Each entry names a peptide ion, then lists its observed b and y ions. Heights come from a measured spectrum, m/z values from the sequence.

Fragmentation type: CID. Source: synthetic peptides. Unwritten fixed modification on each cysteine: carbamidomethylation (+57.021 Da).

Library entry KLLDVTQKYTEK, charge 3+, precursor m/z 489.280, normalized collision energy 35
147.113 | 2 "y1"; 178.139 | 1 "b3++"; 242.186 | 1 "b2"; 270.637 | 1 "y4++"; 276.155 | 1 "y2"; 285.186 | 1 "b5++"; 334.684 | 1 "y5++"; 335.710 | 1 "b6++";
355.270 | 1 "b3"; 377.203 | 2 "y3"; 398.714 | 2 "y6++"; 399.740 | 1 "b7++"; 449.237 | 5 "y7++"; 463.787 | 1 "b8++"; 470.297 | 18 "b4"; 498.772 | 39 "y8++";
540.266 | 10 "y4"; 545.319 | 1 "b9++"; 556.285 | 8 "y9++"; 569.366 | 4 "b5"; 595.843 | 1 "b10++"; 612.827 | 57 "y10++"; 660.364 | 13 "b11++"; 668.361 | 6 "y5";
669.369 | 100 "y11++"; 670.413 | 5 "b6"; 796.420 | 3 "y6"; 798.472 | 3 "b7"; 897.468 | 1 "y7"; 926.567 | 1 "b8"; 996.536 | 1 "y8"; 1089.630 | 1 "b9";
1111.563 | 1 "y9"

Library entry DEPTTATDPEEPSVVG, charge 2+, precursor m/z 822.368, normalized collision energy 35
245.077 | 1 "b2"; 274.176 | 1 "y3"; 342.130 | 1 "b3"; 361.208 | 1 "y4"; 443.177 | 10 "b4"; 458.261 | 22 "y5"; 544.225 | 3 "b5"; 587.304 | 18 "y6";
615.262 | 20 "b6"; 716.310 | 30 "b7"; 716.346 | 30 "y7"; 813.399 | 100 "y8"; 831.337 | 24 "b8"; 928.389 | 35 "b9"; 928.426 | 35 "y9"; 1029.474 | 24 "y10";
1057.432 | 11 "b10"; 1100.511 | 6 "y11"; 1186.475 | 38 "b11"; 1201.558 | 24 "y12"; 1283.527 | 1 "b12"; 1302.606 | 1 "y13"; 1370.559 | 1 "b13"; 1399.659 | 1 "y14";
1469.628 | 20 "b14"

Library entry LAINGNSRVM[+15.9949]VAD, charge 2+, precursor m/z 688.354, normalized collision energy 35
205.082 | 1 "y2"; 298.213 | 3 "b3"; 304.150 | 5 "y3"; 397.197 | 1 "y7++"; 412.255 | 4 "b4"; 451.186 | 8 "y4"; 454.219 | 1 "y8++"; 463.264 | 1 "b9++";
469.277 | 3 "b5"; 536.782 | 31 "b10++"; 539.751 | 4 "y10++"; 550.254 | 10 "y5"; 583.320 | 3 "b6"; 586.316 | 63 "b11++"; 596.293 | 29 "y11++"; 621.835 | 100 "b12++";
631.812 | 6 "y12++"; 670.352 | 43 "b7"; 706.355 | 6 "y6"; 793.387 | 7 "y7"; 826.453 | 13 "b8"; 907.430 | 6 "y8"; 925.521 | 20 "b9"; 964.452 | 14 "y9";
1072.557 | 18 "b10"; 1078.495 | 19 "y10"; 1171.625 | 2 "b11"; 1191.579 | 4 "y11"; 1242.662 | 1 "b12"; 1262.616 | 1 "y12"

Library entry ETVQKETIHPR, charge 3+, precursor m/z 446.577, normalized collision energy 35
175.119 | 2 "y1"; 205.119 | 3 "y3++"; 231.098 | 1 "b2"; 261.661 | 1 "y4++"; 272.172 | 5 "y2"; 293.663 | 1 "b5++"; 312.185 | 4 "y5++"; 358.185 | 1 "b6++";
376.706 | 1 "y6++"; 409.231 | 6 "y3"; 440.754 | 100 "y7++"; 458.225 | 1 "b4"; 465.251 | 1 "b8++"; 504.783 | 3 "y8++"; 522.315 | 2 "y4"; 533.780 | 2 "b9++";
582.306 | 1 "b10++"; 623.362 | 1 "y5"; 715.362 | 1 "b6"; 752.405 | 1 "y6"; 816.410 | 1 "b7"; 880.500 | 1 "y7"; 929.494 | 1 "b8"

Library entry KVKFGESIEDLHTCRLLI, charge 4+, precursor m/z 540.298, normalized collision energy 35
168.450 | 1 "b4+++"; 187.457 | 1 "b5+++"; 228.171 | 4 "b2"; 230.471 | 1 "b6+++"; 245.186 | 2 "y2"; 252.171 | 2 "b4++"; 259.482 | 1 "b7+++"; 297.176 | 1 "b8+++";
337.705 | 1 "y5++"; 340.190 | 1 "b9+++"; 342.536 | 1 "y8+++"; 345.203 | 2 "b6++"; 356.266 | 2 "b3"; 358.270 | 2 "y3"; 378.533 | 1 "b10+++"; 388.719 | 4 "b7++";
416.227 | 1 "b11+++"; 423.892 | 4 "y10+++"; 445.261 | 6 "b8++"; 456.758 | 20 "y7++"; 461.587 | 6 "y11+++"; 461.914 | 6 "b12+++"; 490.598 | 6 "y12+++"; 495.596 | 7 "b13+++";
503.334 | 21 "b4"; 509.782 | 3 "b9++"; 533.612 | 1 "y13+++"; 548.940 | 1 "b14+++"; 552.619 | 1 "y14+++"; 560.355 | 5 "b5"; 567.295 | 100 "b10++"; 570.813 | 9 "y9++";
601.642 | 3 "y15+++"; 623.838 | 3 "b11++"; 635.335 | 21 "y10++"; 638.668 | 10 "b16+++"; 644.340 | 15 "y16+++"; 674.402 | 9 "y5"; 676.363 | 9 "b17+++"; 689.398 | 6 "b6";
691.877 | 14 "y11++"; 692.367 | 14 "b12++"; 735.393 | 26 "y12++"; 775.449 | 33 "y6"; 776.430 | 15 "b7"; 799.914 | 1 "y13++"; 828.425 | 4 "y14++"; 889.514 | 2 "b8";
900.957 | 1 "b15++"; 901.959 | 13 "y15++"; 912.508 | 2 "y7"; 957.499 | 1 "b16++"; 1015.541 | 1 "y17++"; 1018.557 | 1 "b9"; 1025.592 | 1 "y8"; 1133.584 | 1 "b10";
1140.619 | 1 "y9"; 1269.662 | 1 "y10"; 1382.746 | 1 "y11"; 1383.727 | 1 "b12"

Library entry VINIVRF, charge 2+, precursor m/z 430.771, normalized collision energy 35
166.086 | 6 "y1"; 213.160 | 30 "b2"; 322.187 | 6 "y2"; 324.695 | 2 "y5++"; 327.203 | 13 "b3"; 348.232 | 17 "b6++"; 381.237 | 2 "y6++"; 421.256 | 27 "y3";
440.287 | 9 "b4"; 534.340 | 13 "y4"; 539.355 | 4 "b5"; 648.383 | 100 "y5"; 695.456 | 15 "b6"; 761.467 | 2 "y6"

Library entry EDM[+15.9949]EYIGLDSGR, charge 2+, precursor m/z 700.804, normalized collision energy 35
232.140 | 1 "y2"; 245.077 | 1 "b2"; 319.172 | 9 "y3"; 359.198 | 1 "y7++"; 392.112 | 1 "b3"; 434.199 | 36 "y4"; 505.251 | 1 "y9++"; 521.155 | 2 "b4";
547.283 | 9 "y5"; 578.769 | 6 "y10++"; 604.305 | 100 "y6"; 636.282 | 1 "y11++"; 684.218 | 10 "b5"; 717.389 | 38 "y7"; 797.302 | 18 "b6"; 854.324 | 3 "b7";
880.452 | 12 "y8"; 967.408 | 9 "b8"; 1009.495 | 5 "y9"; 1082.435 | 3 "b9"; 1156.530 | 1 "y10"; 1169.467 | 1 "b10"; 1226.488 | 1 "b11"; 1271.557 | 1 "y11"

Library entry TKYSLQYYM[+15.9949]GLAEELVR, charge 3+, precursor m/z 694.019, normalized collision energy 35
197.110 | 1 "b3++"; 230.150 | 6 "b2"; 240.626 | 1 "b4++"; 274.187 | 12 "y2"; 297.168 | 1 "b5++"; 323.182 | 1 "y5++"; 358.701 | 3 "y6++"; 361.198 | 1 "b6++";
387.271 | 10 "y3"; 393.213 | 1 "b3"; 415.243 | 2 "y7++"; 443.753 | 2 "y8++"; 480.245 | 4 "b4"; 516.314 | 22 "y4"; 517.271 | 12 "y9++"; 524.261 | 3 "b8++";
593.329 | 16 "b5"; 597.779 | 15 "b9++"; 598.803 | 22 "y10++"; 626.289 | 7 "b10++"; 645.357 | 54 "y5"; 680.334 | 29 "y11++"; 682.831 | 41 "b11++"; 716.394 | 100 "y6";
718.350 | 24 "b12++"; 721.388 | 18 "b6"; 744.364 | 14 "y12++"; 782.871 | 12 "b13++"; 800.906 | 8 "y13++"; 829.478 | 8 "y7"; 844.422 | 5 "y14++"; 847.393 | 7 "b14++";
884.451 | 15 "b7"; 886.499 | 42 "y8"; 903.935 | 18 "b15++"; 925.953 | 33 "y15++"; 953.469 | 15 "b16++"; 990.001 | 1 "y16++"; 1033.535 | 12 "y9"; 1047.515 | 7 "b8";
1194.550 | 4 "b9"; 1196.598 | 3 "y10"; 1251.571 | 2 "b10"; 1359.661 | 1 "y11"; 1364.656 | 1 "b11"; 1435.693 | 1 "b12"; 1487.720 | 1 "y12"; 1693.778 | 1 "b14"

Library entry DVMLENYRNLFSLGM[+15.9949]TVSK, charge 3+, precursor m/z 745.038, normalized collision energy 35
215.103 | 1 "b2"; 217.634 | 1 "y4++"; 234.145 | 3 "y2"; 291.152 | 1 "y5++"; 319.663 | 1 "y6++"; 333.213 | 2 "y3"; 346.143 | 5 "b3"; 376.205 | 2 "y7++";
419.721 | 2 "y8++"; 434.261 | 3 "y4"; 459.227 | 4 "b4"; 493.255 | 5 "y9++"; 511.242 | 2 "b8++"; 549.797 | 1 "y10++"; 568.264 | 11 "b9++"; 581.296 | 7 "y5";
588.270 | 5 "b5"; 606.818 | 2 "y11++"; 624.806 | 56 "b10++"; 638.318 | 100 "y6"; 684.869 | 13 "y12++"; 698.340 | 53 "b11++"; 702.313 | 8 "b6"; 741.856 | 1 "b12++";
751.402 | 6 "y7"; 766.401 | 4 "y13++"; 823.422 | 12 "y14++"; 838.434 | 52 "y8"; 865.376 | 2 "b7"; 887.943 | 22 "y15++"; 944.485 | 22 "y16++"; 950.950 | 3 "b16++";
985.502 | 24 "y9"; 1010.006 | 28 "y17++"; 1021.477 | 3 "b8"; 1098.586 | 1 "y10"; 1135.520 | 5 "b9"; 1212.629 | 1 "y11"; 1248.604 | 9 "b10"; 1368.730 | 1 "y12";
1395.673 | 3 "b11"; 1482.705 | 1 "b12"; 1595.789 | 2 "b13"

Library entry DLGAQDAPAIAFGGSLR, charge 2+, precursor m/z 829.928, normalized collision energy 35
286.140 | 3 "b3"; 288.203 | 1 "y2"; 357.177 | 5 "b4"; 375.235 | 1 "y3"; 432.257 | 3 "y4"; 446.256 | 1 "y9++"; 485.235 | 5 "b5"; 489.278 | 16 "y5";
530.301 | 1 "y11++"; 600.262 | 7 "b6"; 636.346 | 23 "y6"; 651.844 | 7 "y13++"; 671.299 | 34 "b7"; 687.362 | 2 "y14++"; 707.383 | 47 "y7"; 715.873 | 10 "y15++";
768.352 | 1 "b8"; 772.415 | 1 "y16++"; 820.468 | 14 "y8"; 839.389 | 1 "b9"; 891.505 | 3 "y9"; 952.473 | 24 "b10"; 988.557 | 100 "y10"; 1023.511 | 11 "b11";
1059.595 | 21 "y11"; 1170.579 | 10 "b12"; 1174.621 | 24 "y12"; 1227.600 | 2 "b13"; 1284.622 | 2 "b14"; 1302.680 | 11 "y13"; 1371.654 | 1 "b15"; 1373.717 | 1 "y14";
1430.739 | 1 "y15"; 1484.738 | 1 "b16"

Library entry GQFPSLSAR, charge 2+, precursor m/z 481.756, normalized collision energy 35
175.119 | 1 "y1"; 186.087 | 29 "b2"; 223.640 | 1 "y4++"; 246.156 | 1 "y2"; 315.682 | 3 "y6++"; 333.156 | 45 "b3"; 333.188 | 45 "y3"; 389.216 | 37 "y7++";
430.208 | 1 "b4"; 446.272 | 4 "y4"; 453.246 | 6 "y8++"; 517.241 | 1 "b5"; 533.304 | 3 "y5"; 630.325 | 100 "b6"; 630.357 | 100 "y6"; 717.357 | 1 "b7";
777.425 | 54 "y7"; 788.394 | 1 "b8"; 905.484 | 1 "y8"